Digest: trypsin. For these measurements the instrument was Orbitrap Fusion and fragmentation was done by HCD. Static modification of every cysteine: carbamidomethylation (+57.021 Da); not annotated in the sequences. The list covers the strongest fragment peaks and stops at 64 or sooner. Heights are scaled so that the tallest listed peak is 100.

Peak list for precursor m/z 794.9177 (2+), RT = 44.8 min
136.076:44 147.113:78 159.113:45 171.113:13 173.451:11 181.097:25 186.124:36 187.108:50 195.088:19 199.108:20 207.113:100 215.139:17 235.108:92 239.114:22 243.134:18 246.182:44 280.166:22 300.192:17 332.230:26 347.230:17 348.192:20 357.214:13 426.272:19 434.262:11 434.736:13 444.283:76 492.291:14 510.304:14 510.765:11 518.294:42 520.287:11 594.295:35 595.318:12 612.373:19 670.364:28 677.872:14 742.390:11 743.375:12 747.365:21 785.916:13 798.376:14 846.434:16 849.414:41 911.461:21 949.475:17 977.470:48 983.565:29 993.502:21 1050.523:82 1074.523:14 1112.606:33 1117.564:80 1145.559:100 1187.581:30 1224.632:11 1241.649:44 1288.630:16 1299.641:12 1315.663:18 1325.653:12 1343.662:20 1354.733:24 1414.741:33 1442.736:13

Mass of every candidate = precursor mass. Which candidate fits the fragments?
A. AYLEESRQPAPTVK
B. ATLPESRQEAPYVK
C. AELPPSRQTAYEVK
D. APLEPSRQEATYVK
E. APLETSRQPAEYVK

A
Series b and y, matched ions: 19 for A, 4 for B, 5 for C, 5 for D and 4 for E.

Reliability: 99%
Peak identities:
147.11 → y1
246.18 → y2
347.23 → y3
444.28 → y4
612.37 → y6
983.57 → y9
492.29 → y9 2+
1112.61 → y10
1241.65 → y11
1354.73 → y12
677.87 → y12 2+
235.11 → b2
348.19 → b3
849.41 → b7
977.47 → b8
1074.52 → b9
1145.56 → b10
1343.66 → b12
1442.74 → b13
426.27 → y4-H2O
1224.63 → y11-NH3
1325.65 → b12-H2O
207.11 → a2
949.48 → a8
1117.56 → a10
1315.66 → a12
1414.74 → a13
785.92 → precursor-H2O 2+
171.11 → internal PT-CO
181.10 → internal PT-H2O
199.11 → internal PT
215.14 → internal LE-CO
243.13 → internal LE
136.08 → immonium Y
Looks chimeric with: SVLTHGFVNDGEGKK, charge 2, m/z 794.41; its peaks: b2 187.11, b3 300.19, y3 332.23, y5 518.29, b6 595.32, b7 742.39, y7 747.37, y8 846.43, y9 993.50, y10 1050.52, y11 1187.58, y12 1288.63